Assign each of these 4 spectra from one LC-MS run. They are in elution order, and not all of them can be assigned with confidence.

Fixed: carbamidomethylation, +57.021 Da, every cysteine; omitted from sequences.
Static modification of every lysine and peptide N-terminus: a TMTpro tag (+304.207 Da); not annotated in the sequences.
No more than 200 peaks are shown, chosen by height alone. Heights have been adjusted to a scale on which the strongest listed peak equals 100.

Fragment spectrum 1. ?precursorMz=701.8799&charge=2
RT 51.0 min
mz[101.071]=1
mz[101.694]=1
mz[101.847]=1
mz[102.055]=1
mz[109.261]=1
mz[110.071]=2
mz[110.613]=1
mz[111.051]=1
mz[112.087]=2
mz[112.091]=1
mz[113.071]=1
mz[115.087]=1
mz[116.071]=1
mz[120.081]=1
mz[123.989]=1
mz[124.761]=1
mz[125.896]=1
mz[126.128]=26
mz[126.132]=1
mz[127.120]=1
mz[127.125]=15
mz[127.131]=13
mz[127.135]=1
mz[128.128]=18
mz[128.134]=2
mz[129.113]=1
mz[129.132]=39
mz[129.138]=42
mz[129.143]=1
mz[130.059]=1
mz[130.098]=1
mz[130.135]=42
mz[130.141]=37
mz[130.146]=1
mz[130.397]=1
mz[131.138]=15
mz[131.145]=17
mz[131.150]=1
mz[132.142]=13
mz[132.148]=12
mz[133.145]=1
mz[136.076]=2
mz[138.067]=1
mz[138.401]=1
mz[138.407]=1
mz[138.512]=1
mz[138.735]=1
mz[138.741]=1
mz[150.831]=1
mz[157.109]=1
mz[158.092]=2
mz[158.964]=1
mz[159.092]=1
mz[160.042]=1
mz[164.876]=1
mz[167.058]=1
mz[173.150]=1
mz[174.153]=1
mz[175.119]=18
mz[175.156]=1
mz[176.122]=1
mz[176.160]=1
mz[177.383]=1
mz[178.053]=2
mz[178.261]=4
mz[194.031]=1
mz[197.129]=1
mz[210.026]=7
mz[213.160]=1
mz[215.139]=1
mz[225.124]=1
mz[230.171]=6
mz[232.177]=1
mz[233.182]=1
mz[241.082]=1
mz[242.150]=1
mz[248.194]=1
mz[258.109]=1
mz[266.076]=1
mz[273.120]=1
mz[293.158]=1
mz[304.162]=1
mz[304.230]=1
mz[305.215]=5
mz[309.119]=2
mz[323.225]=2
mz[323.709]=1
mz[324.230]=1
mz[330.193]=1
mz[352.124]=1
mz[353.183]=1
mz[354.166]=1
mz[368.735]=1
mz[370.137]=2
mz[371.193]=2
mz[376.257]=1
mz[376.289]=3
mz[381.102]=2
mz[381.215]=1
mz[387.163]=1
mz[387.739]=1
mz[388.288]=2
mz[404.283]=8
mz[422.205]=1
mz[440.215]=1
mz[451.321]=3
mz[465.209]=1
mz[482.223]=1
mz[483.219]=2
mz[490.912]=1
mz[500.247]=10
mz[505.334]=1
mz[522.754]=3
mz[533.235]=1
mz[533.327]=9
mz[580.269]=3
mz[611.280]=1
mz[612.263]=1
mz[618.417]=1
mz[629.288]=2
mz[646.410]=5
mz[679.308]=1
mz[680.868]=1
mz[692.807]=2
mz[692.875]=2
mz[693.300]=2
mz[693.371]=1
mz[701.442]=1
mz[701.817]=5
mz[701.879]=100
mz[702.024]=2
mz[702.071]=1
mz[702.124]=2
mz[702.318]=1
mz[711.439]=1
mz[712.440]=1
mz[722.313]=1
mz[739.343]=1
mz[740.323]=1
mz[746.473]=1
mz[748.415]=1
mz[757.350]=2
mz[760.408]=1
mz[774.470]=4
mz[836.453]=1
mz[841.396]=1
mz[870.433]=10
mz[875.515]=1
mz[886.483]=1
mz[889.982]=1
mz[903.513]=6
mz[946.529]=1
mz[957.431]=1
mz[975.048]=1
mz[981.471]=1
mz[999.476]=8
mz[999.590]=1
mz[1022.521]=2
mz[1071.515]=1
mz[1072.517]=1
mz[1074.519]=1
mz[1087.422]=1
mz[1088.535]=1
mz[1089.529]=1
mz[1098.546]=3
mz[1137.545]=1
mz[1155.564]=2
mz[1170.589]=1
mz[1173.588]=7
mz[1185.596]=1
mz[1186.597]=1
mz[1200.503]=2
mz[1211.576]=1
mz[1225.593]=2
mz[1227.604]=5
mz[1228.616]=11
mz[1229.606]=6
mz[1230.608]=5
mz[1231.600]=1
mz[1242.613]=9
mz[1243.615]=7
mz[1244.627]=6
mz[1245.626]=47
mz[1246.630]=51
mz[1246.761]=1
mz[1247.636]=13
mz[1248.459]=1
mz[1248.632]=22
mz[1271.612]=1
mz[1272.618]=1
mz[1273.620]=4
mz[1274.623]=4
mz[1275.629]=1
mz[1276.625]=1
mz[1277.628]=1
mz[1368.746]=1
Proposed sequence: VELQELN(-nh3)DR - 75%; alternatively other - 25%
Precursor neutral mass: 1401.745 Da
Ion assignments: precursor(2+) 701.88; reporter 129.14; reporter 130.14; reporter 129.13; reporter 130.14; reporter 126.13; y1 175.12; reporter 128.13; reporter 131.15; reporter 131.14; reporter 127.13; reporter 127.13; reporter 132.14; reporter 132.15; y7 870.43; y4 500.25; b2 533.33; y8 999.48; b1 404.28; b5 903.51; cleaved tag 305.22; b3 646.41; b4 774.47; a1 376.29; y6 757.35; immonium R-NH3 112.09; y5 629.29; reporter 128.13; precursor-H2O(2+) 692.88; y4-NH3 483.22; y3-NH3 370.14; internal-ELQ 371.19; y1-NH3 158.09; y5-NH3 612.26; y6-NH3 740.32; a3 618.42; precursor-H2O(2+) 13C 693.37; a5 875.52; y3 387.16; internal-ELQ-H2O 353.18; reporter 131.15; immonium E 102.06; a4 746.47; y8-H2O 981.47; immonium Q 101.07; reporter 127.12; reporter 129.14; immonium R 129.11; y5-H2O 611.28; reporter 130.15; y2-NH3 273.12; y6-H2O 739.34; a2 505.33; y1-H2O 157.11; b5-NH3 886.48; reporter 133.15; y1 13C 176.12; reporter 126.13; reporter 127.14

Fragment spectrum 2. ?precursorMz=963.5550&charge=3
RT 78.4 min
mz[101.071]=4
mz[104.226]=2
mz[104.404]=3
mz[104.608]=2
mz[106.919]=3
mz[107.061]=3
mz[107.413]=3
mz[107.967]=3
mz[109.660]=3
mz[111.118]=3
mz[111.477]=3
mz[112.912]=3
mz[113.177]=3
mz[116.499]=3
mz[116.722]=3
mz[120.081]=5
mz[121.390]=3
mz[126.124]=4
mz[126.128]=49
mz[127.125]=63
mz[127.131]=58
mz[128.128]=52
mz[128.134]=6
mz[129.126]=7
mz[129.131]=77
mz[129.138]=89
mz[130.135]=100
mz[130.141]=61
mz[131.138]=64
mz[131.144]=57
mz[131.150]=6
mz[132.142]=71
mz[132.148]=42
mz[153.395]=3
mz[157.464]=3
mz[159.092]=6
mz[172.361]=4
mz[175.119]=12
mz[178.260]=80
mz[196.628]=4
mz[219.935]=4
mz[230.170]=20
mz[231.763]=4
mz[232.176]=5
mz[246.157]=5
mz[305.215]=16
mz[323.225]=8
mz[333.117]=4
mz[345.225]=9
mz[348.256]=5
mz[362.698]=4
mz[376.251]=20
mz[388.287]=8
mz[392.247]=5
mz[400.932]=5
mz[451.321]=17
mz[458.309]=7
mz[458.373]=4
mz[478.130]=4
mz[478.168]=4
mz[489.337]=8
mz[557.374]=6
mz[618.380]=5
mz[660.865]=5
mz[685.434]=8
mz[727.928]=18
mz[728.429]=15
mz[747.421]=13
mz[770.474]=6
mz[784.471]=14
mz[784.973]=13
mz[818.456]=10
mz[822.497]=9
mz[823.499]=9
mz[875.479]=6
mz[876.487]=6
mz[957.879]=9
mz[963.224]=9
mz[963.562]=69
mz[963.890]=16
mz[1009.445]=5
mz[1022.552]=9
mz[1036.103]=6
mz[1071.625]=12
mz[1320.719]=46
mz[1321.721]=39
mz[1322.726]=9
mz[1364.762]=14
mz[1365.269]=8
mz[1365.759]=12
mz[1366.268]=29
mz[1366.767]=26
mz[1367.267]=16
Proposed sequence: ALEEAGFKLPCQLHQVIVAR via the M+1 peak - 99%
Chemical formula: C118[13C]14H217N31[15N]4O34S; Calculated mass: 2886.6399 Da; Explained intensity: 76%; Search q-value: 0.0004; Source protein: Calpain-2 catalytic subunit (Capn2, O08529); Residues: 630-649; Precursor neutral mass: 2887.643 Da (M+1 peak)
Ion assignments: reporter 130.14; reporter 129.14; reporter 129.13; reporter 132.14; precursor(3+) 13C 963.56; reporter 131.14; reporter 127.13; reporter 130.14; reporter 127.13; reporter 131.14; reporter 128.13; reporter 126.13; y11 1320.72; reporter 132.15; y11 13C 1321.72; b1 376.25; b8(2+) 727.93; precursor(3+) 13C2 963.89; cleaved tag 305.22; b8(2+) 13C 728.43; b9(2+) 784.47; b4 747.42; b9(2+) 13C 784.97; y1 175.12; b5 818.46; precursor(3+) 963.22; y3 345.23; y7 13C 823.50; b7 1022.55; y7 822.50; y11 13C2 1322.73; y6 685.43; b2 489.34; reporter 129.13; y4 458.31; reporter 131.15; reporter 128.13; b6 875.48; b6 13C 876.49; y5 557.37; immonium F 120.08; y11(2+) 660.87; y2 246.16; b3 618.38; a1 348.26; reporter 126.12; immonium Q 101.07

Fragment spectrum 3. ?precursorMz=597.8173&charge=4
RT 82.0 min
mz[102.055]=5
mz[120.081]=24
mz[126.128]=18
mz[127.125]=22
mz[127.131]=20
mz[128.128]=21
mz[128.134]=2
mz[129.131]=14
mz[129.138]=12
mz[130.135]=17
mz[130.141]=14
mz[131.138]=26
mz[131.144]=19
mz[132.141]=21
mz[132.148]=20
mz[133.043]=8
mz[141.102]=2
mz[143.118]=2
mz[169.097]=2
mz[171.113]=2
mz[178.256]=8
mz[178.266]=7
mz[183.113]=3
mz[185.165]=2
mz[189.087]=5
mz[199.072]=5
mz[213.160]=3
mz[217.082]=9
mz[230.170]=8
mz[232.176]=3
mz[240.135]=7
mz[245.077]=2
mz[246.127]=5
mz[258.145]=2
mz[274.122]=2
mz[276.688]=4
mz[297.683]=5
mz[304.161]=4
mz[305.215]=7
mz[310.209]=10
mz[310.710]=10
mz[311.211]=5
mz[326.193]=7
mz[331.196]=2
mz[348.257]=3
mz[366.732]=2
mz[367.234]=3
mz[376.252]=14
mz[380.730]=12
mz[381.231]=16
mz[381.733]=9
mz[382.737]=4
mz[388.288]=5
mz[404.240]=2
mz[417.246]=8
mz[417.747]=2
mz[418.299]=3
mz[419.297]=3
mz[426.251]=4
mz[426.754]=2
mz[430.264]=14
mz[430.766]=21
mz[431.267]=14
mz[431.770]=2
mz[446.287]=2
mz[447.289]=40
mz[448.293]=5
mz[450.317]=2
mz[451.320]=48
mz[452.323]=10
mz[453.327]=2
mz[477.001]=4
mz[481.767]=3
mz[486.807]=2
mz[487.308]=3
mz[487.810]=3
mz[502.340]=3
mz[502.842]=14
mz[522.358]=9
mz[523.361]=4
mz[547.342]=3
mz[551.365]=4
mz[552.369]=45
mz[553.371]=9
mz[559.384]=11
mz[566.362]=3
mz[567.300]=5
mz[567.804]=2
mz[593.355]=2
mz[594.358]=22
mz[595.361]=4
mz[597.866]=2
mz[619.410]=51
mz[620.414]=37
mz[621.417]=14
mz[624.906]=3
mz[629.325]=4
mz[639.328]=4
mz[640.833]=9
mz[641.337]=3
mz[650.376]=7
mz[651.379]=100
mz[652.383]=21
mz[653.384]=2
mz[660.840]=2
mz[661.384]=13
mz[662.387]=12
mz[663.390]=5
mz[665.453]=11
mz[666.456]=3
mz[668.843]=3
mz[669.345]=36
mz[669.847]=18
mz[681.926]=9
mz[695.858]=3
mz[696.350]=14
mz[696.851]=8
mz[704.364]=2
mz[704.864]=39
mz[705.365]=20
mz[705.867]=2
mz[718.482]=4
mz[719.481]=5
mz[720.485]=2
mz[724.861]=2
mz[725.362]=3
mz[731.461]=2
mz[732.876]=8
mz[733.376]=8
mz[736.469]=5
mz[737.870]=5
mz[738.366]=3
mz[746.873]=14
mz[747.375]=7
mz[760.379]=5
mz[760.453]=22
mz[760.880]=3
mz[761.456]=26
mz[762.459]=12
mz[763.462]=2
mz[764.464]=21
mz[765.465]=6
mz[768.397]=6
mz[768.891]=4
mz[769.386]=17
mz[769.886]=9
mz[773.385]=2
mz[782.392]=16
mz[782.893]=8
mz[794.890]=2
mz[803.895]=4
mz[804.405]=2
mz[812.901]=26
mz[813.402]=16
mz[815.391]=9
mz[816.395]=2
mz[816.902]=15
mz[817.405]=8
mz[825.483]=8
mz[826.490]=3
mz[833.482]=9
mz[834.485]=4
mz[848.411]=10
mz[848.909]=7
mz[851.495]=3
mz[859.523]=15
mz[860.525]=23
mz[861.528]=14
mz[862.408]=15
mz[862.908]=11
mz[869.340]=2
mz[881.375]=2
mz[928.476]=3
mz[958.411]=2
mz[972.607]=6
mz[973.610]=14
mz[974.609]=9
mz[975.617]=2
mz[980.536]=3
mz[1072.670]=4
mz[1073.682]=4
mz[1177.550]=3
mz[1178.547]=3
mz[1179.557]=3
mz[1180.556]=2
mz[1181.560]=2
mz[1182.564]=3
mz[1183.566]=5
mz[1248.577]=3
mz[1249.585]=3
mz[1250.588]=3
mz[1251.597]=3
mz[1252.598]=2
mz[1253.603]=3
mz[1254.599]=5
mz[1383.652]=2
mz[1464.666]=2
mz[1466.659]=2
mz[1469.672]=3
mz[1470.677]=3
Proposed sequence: not identified
Precursor neutral mass: 2387.240 Da

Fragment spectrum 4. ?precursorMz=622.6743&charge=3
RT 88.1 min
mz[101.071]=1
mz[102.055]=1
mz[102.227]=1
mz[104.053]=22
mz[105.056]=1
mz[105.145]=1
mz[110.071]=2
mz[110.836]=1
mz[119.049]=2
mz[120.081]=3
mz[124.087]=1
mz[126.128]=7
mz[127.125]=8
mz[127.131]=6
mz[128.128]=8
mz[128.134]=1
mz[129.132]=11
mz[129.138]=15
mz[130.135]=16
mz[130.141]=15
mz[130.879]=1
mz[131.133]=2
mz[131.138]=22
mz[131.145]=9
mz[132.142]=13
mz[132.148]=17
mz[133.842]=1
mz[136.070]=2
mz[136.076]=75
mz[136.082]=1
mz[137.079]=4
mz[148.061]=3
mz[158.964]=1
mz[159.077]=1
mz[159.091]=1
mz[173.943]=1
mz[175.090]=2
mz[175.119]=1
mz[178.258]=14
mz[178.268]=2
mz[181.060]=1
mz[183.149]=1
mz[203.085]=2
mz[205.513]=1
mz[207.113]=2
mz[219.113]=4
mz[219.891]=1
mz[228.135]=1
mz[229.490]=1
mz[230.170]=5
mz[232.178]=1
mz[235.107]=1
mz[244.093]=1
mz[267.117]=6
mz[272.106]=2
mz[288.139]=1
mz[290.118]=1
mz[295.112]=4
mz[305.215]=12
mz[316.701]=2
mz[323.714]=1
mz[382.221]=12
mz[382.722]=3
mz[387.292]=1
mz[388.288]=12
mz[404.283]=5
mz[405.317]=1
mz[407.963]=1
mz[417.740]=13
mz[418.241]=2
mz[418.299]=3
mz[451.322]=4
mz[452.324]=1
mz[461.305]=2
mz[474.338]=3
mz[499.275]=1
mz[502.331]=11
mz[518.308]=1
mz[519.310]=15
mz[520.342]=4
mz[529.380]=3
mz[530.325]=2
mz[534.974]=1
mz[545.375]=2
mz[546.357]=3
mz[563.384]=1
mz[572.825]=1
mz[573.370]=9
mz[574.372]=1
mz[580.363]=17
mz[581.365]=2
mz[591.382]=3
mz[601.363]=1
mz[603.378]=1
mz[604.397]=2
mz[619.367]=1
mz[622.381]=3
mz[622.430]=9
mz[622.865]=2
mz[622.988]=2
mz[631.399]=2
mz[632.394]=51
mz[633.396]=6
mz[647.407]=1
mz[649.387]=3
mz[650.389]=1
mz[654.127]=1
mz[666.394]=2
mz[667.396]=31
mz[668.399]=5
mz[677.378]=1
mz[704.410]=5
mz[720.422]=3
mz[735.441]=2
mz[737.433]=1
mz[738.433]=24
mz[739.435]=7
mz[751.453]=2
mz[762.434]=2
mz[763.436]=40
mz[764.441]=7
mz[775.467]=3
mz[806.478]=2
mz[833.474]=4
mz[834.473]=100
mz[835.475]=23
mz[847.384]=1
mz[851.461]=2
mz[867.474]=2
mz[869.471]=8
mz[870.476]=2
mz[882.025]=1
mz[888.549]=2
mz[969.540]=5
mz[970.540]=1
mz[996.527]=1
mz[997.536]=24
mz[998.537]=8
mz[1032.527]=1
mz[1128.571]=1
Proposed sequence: VDLMAYMASKE - 99%
Chemical formula: C70[13C]14H138N14[15N]4O24S2; Calculated mass: 1864.9924 Da; Explained intensity: 80%; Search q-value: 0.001; Precursor neutral mass: 1865.001 Da; Specificity: one end was not made by the enzyme
Ion assignments: b5 834.47; immonium Y 136.08; b3 632.39; b4 763.44; y3 667.40; y4 738.43; b6 997.54; b5 13C 835.48; reporter 131.14; immonium M 104.05; y2 580.36; reporter 132.15; reporter 130.14; reporter 129.14; b2 519.31; reporter 130.14; reporter 132.14; cleaved tag 305.22; internal-SK-H2O 502.33; reporter 129.13; reporter 131.15; internal-ASK-H2O 573.37; b6 13C 998.54; reporter 128.13; y5 869.47; reporter 127.13; reporter 126.13; b4 13C 764.44; y4 13C 739.44; reporter 127.13; internal-YM-CO 267.12; b3 13C 633.40; b1 404.28; y3 13C 668.40; a6 969.54; internal-YM 295.11; internal-SK 520.34; immonium Y 13C 137.08; internal-ASK 591.38; y4-H2O 720.42; y1 148.06; y3-H2O 649.39; a5 806.48; a3 604.40; internal-AY-CO 207.11; a4 735.44; internal-MA 203.09; internal-MA-CO 175.09; y5 13C 870.48; internal-MAS-H2O 272.11; y5-H2O 851.46; y2 13C 581.37; reporter 131.13; reporter 128.13; b7 1128.57; internal-AY 235.11; internal-ASK-H2O 13C 574.37; a6 13C 970.54; internal-AS 159.08; y6 1032.53; y3-H2O 13C 650.39; internal-MAS 290.12; immonium M 13C 105.06; immonium E 102.06

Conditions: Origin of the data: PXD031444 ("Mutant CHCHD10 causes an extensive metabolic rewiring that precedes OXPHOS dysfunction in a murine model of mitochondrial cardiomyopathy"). Origin (species): Mus musculus. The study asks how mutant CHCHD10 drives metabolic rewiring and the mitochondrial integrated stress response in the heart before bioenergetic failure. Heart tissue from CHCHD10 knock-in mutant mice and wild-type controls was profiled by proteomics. Sample conditions: material: heart. The enzyme used for digestion was trypsin. The peptide ions were fragmented by HCD; the mass spectrometer was Orbitrap Fusion Lumos.